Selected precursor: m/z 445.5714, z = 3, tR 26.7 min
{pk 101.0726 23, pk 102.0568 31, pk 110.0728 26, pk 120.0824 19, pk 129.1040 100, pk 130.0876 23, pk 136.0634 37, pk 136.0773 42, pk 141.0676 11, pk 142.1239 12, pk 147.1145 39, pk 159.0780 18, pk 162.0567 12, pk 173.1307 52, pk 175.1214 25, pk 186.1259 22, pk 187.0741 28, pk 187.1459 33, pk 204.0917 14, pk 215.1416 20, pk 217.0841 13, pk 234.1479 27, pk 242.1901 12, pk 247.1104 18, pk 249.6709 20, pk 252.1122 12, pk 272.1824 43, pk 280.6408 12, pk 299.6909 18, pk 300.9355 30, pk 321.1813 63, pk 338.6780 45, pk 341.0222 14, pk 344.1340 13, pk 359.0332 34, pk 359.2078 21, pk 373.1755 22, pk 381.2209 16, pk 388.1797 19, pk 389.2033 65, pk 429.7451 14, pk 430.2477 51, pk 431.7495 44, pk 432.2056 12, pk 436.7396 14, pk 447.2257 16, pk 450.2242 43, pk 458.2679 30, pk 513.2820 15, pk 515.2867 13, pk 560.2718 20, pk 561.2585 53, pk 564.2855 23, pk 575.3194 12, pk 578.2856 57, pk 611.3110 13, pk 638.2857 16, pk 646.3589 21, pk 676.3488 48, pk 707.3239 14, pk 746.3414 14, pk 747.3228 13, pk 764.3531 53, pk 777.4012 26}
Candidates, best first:
1. LKDTLGEQESSK [0.99]
Modified residues: none; Matched intensity: 37%; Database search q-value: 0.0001; Order not shown by the fragments: D3-T4
Explained peaks:
101.0726 immonium Q
102.0568 immonium E
129.1040 y1-H2O
130.0876 y1-NH3
147.1145 y1
234.1479 y2
242.1901 b2
280.6408 y5-H2O(2+)
321.1813 y3
450.2242 y4
458.2679 b4
560.2718 y5-H2O
561.2585 y5-NH3
578.2856 y5
611.3110 y11(2+)
707.3239 y6
746.3414 y7-H2O
747.3228 y7-NH3
764.3531 y7

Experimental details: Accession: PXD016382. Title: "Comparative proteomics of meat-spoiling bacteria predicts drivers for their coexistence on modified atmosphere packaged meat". The sample: material: bacterial cells; medium: meat simulation medium; time: exponential growth phase. The proteins had been digested by trypsin. These are HCD spectra acquired on Q Exactive HF-X.